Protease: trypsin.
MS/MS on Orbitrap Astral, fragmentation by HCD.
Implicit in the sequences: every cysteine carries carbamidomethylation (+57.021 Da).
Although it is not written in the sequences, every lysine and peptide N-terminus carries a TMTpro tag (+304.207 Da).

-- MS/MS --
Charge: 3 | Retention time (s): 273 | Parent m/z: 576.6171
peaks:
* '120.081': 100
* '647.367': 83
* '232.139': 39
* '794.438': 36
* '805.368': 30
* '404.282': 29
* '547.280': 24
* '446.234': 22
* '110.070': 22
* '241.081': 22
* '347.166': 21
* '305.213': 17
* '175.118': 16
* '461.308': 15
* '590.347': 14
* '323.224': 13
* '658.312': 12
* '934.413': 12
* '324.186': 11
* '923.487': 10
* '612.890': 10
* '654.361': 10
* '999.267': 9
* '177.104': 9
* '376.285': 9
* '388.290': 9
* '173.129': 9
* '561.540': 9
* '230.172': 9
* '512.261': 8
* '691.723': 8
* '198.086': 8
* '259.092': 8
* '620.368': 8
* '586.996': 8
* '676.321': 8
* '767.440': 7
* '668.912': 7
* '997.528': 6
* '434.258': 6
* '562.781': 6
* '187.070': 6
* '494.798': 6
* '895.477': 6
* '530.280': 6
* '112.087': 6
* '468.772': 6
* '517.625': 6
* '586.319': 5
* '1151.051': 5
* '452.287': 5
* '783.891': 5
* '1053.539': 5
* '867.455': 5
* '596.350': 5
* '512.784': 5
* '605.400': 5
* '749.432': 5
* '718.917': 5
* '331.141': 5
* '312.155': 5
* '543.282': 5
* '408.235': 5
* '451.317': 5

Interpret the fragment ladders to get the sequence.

At charge 3+, a precursor m/z of 576.6171 gives a neutral mass of 1726.829 Da.

y ions read from the C-terminal end; the starting point is water plus a proton (19.018):
y1 175.118: +156.100 = R
y2 232.139: +57.021 = G
y3 347.166: +115.027 = D
y4 446.234: +99.068 = V
y5 547.280: +101.046 = T
y6 676.321: +129.041 = E
y7 805.368: +129.047 = E
y8 934.413: +129.045 = E
From the end of the y ladder to the whole peptide (MH+): 793.42 = unidentified residues

The b ladder begins at 1.007 (a proton) and is read from the N-terminus:
b1 404.282: +403.275 = V with the terminal +304.21
b2 461.308: +57.026 = G
b3 590.347: +129.039 = E
b4 647.367: +57.020 = G
b5 794.438: +147.071 = F
b6 923.487: +129.049 = E

Spectrum assigned to VGEGFEEETVDGR (calc. 1726.833 Da).

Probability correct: 0.99
Fragment annotation: 120.08: imm F | 647.37: b4+ | 232.14: y2+ | 794.44: b5+ | 805.37: y7+ | 404.28: b1+ | 547.28: y5+ | 446.23: y4+ | 241.08: internal-EE-H2O | 347.17: y3+ | 305.21: intact tag | 175.12: y1+ | 461.31: b2+ | 590.35: b3+ | 658.31: y6-H2O+ | 934.41: y8+ | 923.49: b6+ | 376.29: a1+ | 259.09: internal-EE | 676.32: y6+ | 187.07: internal-GE | 895.48: a6+ | 112.09: imm R-NH3